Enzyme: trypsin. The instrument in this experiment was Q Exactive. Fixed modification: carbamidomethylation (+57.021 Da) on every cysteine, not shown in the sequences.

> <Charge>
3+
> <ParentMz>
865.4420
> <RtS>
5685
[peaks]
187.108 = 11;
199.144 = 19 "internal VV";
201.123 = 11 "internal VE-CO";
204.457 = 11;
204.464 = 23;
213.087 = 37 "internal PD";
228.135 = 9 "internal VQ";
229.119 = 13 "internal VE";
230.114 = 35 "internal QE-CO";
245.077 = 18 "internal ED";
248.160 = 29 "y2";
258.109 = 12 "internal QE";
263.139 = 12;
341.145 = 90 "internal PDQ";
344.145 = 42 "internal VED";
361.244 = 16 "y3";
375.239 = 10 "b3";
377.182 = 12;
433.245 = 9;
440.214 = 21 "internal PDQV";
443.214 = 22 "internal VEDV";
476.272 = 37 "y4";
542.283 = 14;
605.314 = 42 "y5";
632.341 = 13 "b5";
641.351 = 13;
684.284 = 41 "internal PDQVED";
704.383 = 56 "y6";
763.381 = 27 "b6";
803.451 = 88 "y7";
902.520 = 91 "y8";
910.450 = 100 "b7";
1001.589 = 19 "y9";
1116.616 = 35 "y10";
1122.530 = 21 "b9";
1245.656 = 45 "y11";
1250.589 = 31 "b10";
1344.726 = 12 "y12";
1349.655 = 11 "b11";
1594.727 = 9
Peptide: KFVQEMFPDQVEDVVVVEDLTK
Match confidence: high
Molecular formula: C117H184N26O38S
Monoisotopic mass: 2593.2986 Da
Mass error: +2.2 ppm
Share of listed intensity explained: 90%
Measured neutral mass: 2593.304 Da
Order not shown by the fragments: K1-V3, Q4-E5, P8-D9, T21-K22